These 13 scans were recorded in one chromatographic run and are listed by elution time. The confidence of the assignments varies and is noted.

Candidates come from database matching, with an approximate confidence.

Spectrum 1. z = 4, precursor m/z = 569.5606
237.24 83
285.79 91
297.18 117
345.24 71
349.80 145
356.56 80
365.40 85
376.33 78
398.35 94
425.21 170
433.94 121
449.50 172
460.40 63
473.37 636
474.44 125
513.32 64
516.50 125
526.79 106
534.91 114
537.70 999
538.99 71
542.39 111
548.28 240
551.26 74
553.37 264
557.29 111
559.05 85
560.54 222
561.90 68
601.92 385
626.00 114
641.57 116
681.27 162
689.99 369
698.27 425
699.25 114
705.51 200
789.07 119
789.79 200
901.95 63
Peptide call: [TMT6plex]-DPQQPAQQQQPAQQPK[TMT6plex]
Reliability: 99%
Calculated monoisotopic mass: 2274.2122 Da; Protein match: Cyclin-K (CCNK, O75909); Species: Homo sapiens
Peak assignments:
237.24 y2++
345.24 b1+
365.40 y4++
376.33 y1+
449.50 y6++
473.37 y2+
474.44 y2+ isotope
513.32 y7++
542.39 a3+
561.90 b8++
626.00 b9++
641.57 y9++
689.99 b10++
698.27 b4+
699.25 b4+ isotope
705.51 y10++
789.79 y12++
901.95 b14++

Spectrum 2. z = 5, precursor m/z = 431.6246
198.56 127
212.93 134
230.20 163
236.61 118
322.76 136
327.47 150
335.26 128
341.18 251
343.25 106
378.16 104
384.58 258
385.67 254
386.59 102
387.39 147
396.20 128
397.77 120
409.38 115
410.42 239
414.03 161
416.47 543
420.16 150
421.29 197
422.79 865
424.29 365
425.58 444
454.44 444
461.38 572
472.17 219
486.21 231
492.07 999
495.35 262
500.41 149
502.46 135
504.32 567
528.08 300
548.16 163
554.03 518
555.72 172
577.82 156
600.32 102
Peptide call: [TMT6plex]-GHAWLK[TMT6plex]DDEATHC[Carbamidomethyl]R
Reliability: 99%
Calculated monoisotopic mass: 2153.0842 Da; Protein match: RUN and FYVE domain-containing protein 1 (RUFY1, Q96T51); Species: Homo sapiens
Peak assignments:
212.93 b2++
335.26 y2+
341.18 b4++
387.39 y6++
396.20 a2+
397.77 b5++
424.29 b2+
454.44 y9+++
461.38 b8+++
472.17 y3+
492.07 y10+++
495.35 b3+
502.46 y8++
504.32 b9+++
528.08 b10+++
554.03 y11+++

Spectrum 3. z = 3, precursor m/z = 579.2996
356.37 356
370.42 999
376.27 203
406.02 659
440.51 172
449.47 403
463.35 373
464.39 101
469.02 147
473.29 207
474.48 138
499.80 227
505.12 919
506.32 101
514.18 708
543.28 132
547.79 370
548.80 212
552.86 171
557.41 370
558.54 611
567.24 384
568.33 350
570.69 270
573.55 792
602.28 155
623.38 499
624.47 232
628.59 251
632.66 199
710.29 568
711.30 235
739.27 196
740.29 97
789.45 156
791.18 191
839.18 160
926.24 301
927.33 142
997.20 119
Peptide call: [TMT6plex]-FGAPHASESC[Carbamidomethyl]SK[TMT6plex]
Reliability: 99%
Calculated monoisotopic mass: 1734.8765 Da; Protein match: Serine/threonine-protein phosphatase 6 regulatory subunit 2 (PPP6R2, O75170); Species: Homo sapiens
Peak assignments:
370.42 b5++
376.27 y1+
406.02 b6++
449.47 b7++
463.35 y2+
464.39 y2+ isotope
505.12 b3+
514.18 b8++
557.41 b9++
573.55 prec-H2O+++
602.28 b4+
623.38 y3+
624.47 y3+ isotope
710.29 y4+
711.30 y4+ isotope
739.27 b5+
740.29 b5+ isotope
839.18 y5+
926.24 y6+
927.33 y6+ isotope

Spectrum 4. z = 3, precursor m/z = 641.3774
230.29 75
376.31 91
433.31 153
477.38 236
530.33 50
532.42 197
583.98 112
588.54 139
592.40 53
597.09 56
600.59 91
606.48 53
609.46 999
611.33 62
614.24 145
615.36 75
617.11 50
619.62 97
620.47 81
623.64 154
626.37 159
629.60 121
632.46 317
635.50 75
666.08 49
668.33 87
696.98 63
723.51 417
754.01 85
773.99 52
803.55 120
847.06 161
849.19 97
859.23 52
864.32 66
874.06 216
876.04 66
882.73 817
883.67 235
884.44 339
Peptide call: [TMT6plex]-SVNLSENK[TMT6plex]DTK[TMT6plex]
Reliability: 99%
Calculated monoisotopic mass: 1921.1089 Da; Protein match: Trafficking protein particle complex subunit 8 (TRAPPC8, Q9Y2L5); Species: Homo sapiens
Peak assignments:
376.31 y1+
477.38 y2+
530.33 b3+
532.42 y5++
592.40 y3+
597.09 y6++
626.37 b4-NH3+
635.50 prec-H2O+++
666.08 b8++
696.98 y8++
723.51 b9++
754.01 y9++
773.99 b10++
803.55 y10++

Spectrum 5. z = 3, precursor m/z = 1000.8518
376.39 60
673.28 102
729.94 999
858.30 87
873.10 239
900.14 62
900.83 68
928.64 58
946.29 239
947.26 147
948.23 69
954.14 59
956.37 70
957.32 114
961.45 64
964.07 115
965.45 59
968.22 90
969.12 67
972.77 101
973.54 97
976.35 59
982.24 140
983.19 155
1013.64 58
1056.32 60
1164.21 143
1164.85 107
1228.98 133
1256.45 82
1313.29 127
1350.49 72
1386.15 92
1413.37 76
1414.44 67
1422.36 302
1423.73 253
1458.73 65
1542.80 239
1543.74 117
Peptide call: [TMT6plex]-ASGVEGQVVAEGNDGGGGAGRPSLGSEK[TMT6plex]
Reliability: 90%
Calculated monoisotopic mass: 2999.5314 Da; Protein match: Coiled-coil domain-containing protein 80 (CCDC80, Q76M96); Species: Homo sapiens
Peak assignments:
673.28 b5+
729.94 y14++
858.30 b7+
873.10 y17++
900.83 y27+++
946.29 y7+
947.26 y7+ isotope
957.32 b8+
964.07 y19-H2O++
972.77 y19++
1056.32 b9+
1164.21 y23++
1228.98 y24++
1256.45 b11+
1313.29 b27++ or b12+
1350.49 y27++
1458.73 y14+
1542.80 b14+
1543.74 b14+ isotope

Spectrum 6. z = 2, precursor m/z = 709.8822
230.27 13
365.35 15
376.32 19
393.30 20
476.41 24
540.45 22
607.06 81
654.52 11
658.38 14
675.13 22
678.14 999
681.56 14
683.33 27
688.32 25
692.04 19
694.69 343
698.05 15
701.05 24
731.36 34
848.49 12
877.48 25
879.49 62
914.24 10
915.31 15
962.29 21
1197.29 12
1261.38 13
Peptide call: [TMT6plex]-YM[Oxidation]PQFMK[TMT6plex]
Reliability: 90%
Calculated monoisotopic mass: 1417.7504 Da; Protein match: Oligoribonuclease, mitochondrial (REXO2, Q9Y3B8); Species: Homo sapiens
Peak assignments:
376.32 y1+
393.30 b1+
540.45 b2+
654.52 y3+
701.05 prec-H2O++
879.49 y5+

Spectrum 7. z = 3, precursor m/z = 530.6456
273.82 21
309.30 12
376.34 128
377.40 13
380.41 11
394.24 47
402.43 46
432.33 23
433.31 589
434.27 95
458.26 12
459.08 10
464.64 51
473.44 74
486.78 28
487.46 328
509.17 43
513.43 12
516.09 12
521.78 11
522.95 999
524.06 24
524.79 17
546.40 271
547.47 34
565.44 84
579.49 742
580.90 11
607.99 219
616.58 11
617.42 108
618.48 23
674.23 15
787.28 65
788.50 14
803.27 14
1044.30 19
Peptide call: [TMT6plex]-HSGYLWAIGK[TMT6plex]
Reliability: 99%
Calculated monoisotopic mass: 1588.9131 Da; Protein match: Calcium-dependent secretion activator 1 (CADPS, Q9ULU8); Species: Homo sapiens
Peak assignments:
273.82 y3++
376.34 y1+
377.40 y1+ isotope
394.24 b5++
402.43 y5++
433.31 y2+
434.27 y2+ isotope
487.46 b6++
522.95 b7++
546.40 y3+
547.47 y3+ isotope
579.49 b8++
607.99 b9++
617.42 y4+
618.48 y4+ isotope
787.28 b5+

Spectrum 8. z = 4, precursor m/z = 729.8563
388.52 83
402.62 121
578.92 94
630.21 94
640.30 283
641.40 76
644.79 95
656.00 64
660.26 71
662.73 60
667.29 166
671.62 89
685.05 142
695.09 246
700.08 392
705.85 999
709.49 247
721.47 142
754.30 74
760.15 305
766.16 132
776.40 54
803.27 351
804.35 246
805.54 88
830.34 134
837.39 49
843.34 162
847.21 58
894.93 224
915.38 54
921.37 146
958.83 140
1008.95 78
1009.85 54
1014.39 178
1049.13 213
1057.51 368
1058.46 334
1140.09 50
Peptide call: [TMT6plex]-HSSVYPTQEELEAVQNM[Oxidation]VSHTER
Reliability: 90%
Calculated monoisotopic mass: 2915.3922 Da; Protein match: Interleukin enhancer-binding factor 3 (ILF3, Q12906); Species: Homo sapiens
Peak assignments:
402.62 b5++
630.21 b9++
640.30 b4+
641.40 b4+ isotope
644.79 y11++
760.15 y19+++
803.27 b5+
830.34 y14++
958.83 y16++
1008.95 y17++
1057.51 y18++

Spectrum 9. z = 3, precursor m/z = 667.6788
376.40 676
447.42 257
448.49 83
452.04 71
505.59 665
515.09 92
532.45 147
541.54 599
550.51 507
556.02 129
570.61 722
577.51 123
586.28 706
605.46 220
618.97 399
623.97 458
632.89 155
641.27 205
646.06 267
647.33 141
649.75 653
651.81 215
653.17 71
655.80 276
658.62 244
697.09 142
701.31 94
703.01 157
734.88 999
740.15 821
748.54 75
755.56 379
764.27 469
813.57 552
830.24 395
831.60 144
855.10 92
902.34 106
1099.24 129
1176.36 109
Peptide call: [TMT6plex]-NDEIEPTAFSYEK[TMT6plex]
Reliability: 99%
Calculated monoisotopic mass: 2000.0144 Da; Protein match: 1-phosphatidylinositol 4,5-bisphosphate phosphodiesterase beta-4 (PLCB4, Q15147); Species: Homo sapiens
Peak assignments:
376.40 y1+
452.04 y5++
505.59 y2+
515.09 b7++
541.54 b8-H2O++
550.51 b8++
577.51 y8-H2O++
586.28 y8++
623.97 b9++
658.62 b10-H2O++
701.31 b4+
740.15 b11-H2O++
755.56 y4+
813.57 b12++

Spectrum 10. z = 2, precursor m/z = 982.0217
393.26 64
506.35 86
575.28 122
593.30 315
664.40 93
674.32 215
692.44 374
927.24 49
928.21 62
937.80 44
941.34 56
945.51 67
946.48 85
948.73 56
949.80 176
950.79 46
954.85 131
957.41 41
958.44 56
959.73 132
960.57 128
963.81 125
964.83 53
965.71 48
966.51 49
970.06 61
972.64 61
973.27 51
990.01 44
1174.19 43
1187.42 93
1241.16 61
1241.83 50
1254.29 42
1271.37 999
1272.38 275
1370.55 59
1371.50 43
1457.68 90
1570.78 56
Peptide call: [TMT6plex]-YLSVPPSPNISTSESR
Reliability: 90%
Calculated monoisotopic mass: 1962.0261 Da; Protein match: Death-inducer obliterator 1 (DIDO1, Q9BTC0); Species: Homo sapiens
Peak assignments:
393.26 b1+
506.35 b2+
575.28 b3-H2O+
593.30 b3+
664.40 a4+
674.32 b4-H2O+
692.44 b4+
945.51 a7+
1271.37 y12+
1272.38 y12+ isotope
1370.55 y13+
1371.50 y13+ isotope
1457.68 y14+
1570.78 y15+

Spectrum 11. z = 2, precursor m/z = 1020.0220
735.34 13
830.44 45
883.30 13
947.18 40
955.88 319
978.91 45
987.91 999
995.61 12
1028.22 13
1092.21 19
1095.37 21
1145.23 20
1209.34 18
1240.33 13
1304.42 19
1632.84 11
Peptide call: [TMT6plex]-IM[Oxidation]ASSPDM[Oxidation]DLATVSALR
Reliability: 60%
Alternative assignments: other (confidence 40%)
Peak assignments:
830.44 y8+
947.18 b7+
1209.34 b9+

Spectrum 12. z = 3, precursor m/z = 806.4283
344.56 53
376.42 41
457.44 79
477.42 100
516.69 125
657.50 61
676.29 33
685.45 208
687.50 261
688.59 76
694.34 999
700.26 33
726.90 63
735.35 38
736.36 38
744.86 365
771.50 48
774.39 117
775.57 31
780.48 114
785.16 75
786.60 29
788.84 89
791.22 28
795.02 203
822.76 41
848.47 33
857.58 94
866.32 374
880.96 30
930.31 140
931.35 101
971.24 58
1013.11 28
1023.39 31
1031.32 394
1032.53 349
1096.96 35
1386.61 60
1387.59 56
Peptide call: [TMT6plex]-SVQLSWTPGDDNNSPITK[TMT6plex]
Reliability: 90%
Calculated monoisotopic mass: 2416.2640 Da; Protein match: Neuronal cell adhesion molecule (NRCAM, Q92823); Species: Homo sapiens
Peak assignments:
376.42 y1+
477.42 y2+
657.50 b4+
687.50 y4+
688.59 y4+ isotope
694.34 y11++
735.35 y12-H2O++
744.86 y12++
774.39 y5+
775.57 y5+ isotope
866.32 b14++
880.96 y14++
930.31 b6+
931.35 b6+ isotope
971.24 b16++
1031.32 b7+
1386.61 y11+
1387.59 y11+ isotope

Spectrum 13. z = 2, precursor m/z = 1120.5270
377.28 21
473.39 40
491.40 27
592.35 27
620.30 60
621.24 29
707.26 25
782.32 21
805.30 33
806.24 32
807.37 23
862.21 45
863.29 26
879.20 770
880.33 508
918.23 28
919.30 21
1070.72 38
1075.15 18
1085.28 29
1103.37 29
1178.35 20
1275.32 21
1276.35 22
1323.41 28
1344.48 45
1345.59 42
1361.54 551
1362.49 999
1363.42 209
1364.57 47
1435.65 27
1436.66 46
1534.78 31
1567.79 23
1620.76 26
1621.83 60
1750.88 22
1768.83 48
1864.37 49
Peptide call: [TMT6plex]-FNESGDPSC[Carbamidomethyl]VIMQNWAR
Reliability: 90%
Calculated monoisotopic mass: 2239.0353 Da; Protein match: Spliceosome associated factor 3, U4/U6 recycling protein (SART3, Q15020); Species: Homo sapiens
Peak assignments:
377.28 b1+
491.40 b2+
592.35 a3+
620.30 b3+
621.24 b3+ isotope
707.26 b4+
805.30 y6+
862.21 b6-NH3+
863.29 b6-NH3+ isotope
879.20 b6+
880.33 b6+ isotope
918.23 y7+
919.30 y7+ isotope
1344.48 y11-NH3+
1345.59 y11-NH3+ isotope
1361.54 y11+
1435.65 b11+
1620.76 y14+

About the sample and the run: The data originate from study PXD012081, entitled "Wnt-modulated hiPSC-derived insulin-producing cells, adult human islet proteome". This one is from Homo sapiens. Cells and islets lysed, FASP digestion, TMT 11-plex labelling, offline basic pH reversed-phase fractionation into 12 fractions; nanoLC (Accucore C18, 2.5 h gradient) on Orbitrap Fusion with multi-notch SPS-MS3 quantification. Conditions of this sample: run type: fraction series; material: hiPSC-derived pancreatic endocrine cells and adult pancreatic islets (mixed in TMT pool); extract: basic pH reversed-phase peptide fraction. The protease used was trypsin. Setup: Orbitrap Fusion, CID. MS2 resolution: low (0.5 m/z tolerance).